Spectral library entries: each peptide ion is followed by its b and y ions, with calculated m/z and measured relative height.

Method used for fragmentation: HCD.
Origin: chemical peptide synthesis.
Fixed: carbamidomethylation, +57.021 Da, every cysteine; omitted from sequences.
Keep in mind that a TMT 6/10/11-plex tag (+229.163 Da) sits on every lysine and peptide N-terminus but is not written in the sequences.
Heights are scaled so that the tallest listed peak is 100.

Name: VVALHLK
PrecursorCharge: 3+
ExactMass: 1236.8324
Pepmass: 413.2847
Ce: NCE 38
313.713,17.0 [y3++]
329.239,22.0 [b1]
375.247,4.0 [b5++]
376.276,62.0 [y1]
428.307,41.0 [b2]
489.360,75.0 [y2]
499.344,100.0 [b3]
612.428,52.0 [b4]
626.419,10.0 [y3]
739.503,1.0 [y4]
749.487,1.0 [b5]

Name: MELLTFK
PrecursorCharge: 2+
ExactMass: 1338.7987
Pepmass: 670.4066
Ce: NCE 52
361.211,54.0 [b1]
376.276,24.0 [y1]
490.253,100.0 [b2]
523.344,12.0 [y2]
603.337,28.0 [b3]
624.392,7.0 [y3]
716.421,8.0 [b4]
737.476,2.0 [y4]
817.469,1.0 [b5]

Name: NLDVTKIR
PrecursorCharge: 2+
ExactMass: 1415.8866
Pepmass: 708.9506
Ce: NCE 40
175.119,82.0 [y1]
288.203,10.0 [y2]
344.213,74.0 [b1]
423.292,24.0 [y5++]
457.297,22.0 [b2]
565.353,19.0 [b6++]
572.324,100.0 [b3]
621.895,13.0 [b7++]
746.509,14.0 [y4]
772.440,18.0 [b5]
845.577,88.0 [y5]
960.604,26.0 [y6]
1073.688,18.0 [y7]
1129.698,7.0 [b6]

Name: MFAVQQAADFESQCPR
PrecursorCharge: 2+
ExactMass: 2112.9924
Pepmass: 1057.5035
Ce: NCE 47
175.119,23.0 [y1]
272.172,24.0 [y2]
361.211,100.0 [b1]
432.202,6.0 [y3]
508.279,71.0 [b2]
560.261,2.0 [y4]
579.316,57.0 [b3]
647.293,11.0 [y5]
678.385,19.0 [b4]
776.336,1.0 [y6]
806.443,7.0 [b5]
923.404,8.0 [y7]
934.502,2.0 [b6]
1005.539,1.0 [b7]

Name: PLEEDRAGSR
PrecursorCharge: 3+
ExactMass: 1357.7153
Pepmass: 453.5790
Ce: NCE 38
175.119,51.0 [y1]
262.151,6.0 [y2]
273.659,93.0 [y5++]
319.172,33.0 [y3]
331.172,100.0 [y6++]
390.210,67.0 [y4]
395.694,38.0 [y7++]
440.307,51.0 [b2]
460.215,6.0 [y8++]
485.264,10.0 [b6++]
516.757,8.0 [y9++]
520.782,4.0 [b7++]
546.311,9.0 [y5]
549.293,5.0 [b8++]
569.350,57.0 [b3]
698.392,31.0 [b4]
813.419,19.0 [b5]

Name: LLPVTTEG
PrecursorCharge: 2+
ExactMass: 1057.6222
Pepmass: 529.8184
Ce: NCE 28
205.082,17.0 [y2]
306.130,15.0 [y3]
343.254,12.0 [b1]
456.338,61.0 [b2]
652.460,100.0 [b4]
753.507,52.0 [b5]
854.555,30.0 [b6]

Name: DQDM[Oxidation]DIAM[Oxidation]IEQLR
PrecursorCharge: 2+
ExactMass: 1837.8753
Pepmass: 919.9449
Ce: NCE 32
175.119,41.7 [y1]
288.203,8.3 [y2]
345.197,54.2 [b1]
416.262,33.3 [y3]
473.256,16.7 [b2]
545.304,12.5 [y4]
588.283,100.0 [b3]
658.388,12.5 [y5]
850.345,33.3 [b5]
876.461,8.3 [y7]
963.429,12.5 [b6]
989.545,20.8 [y8]
1034.466,16.7 [b7]
1104.572,4.2 [y9]
1181.502,4.2 [b8]
1251.607,4.2 [y10]
1423.628,8.3 [b10]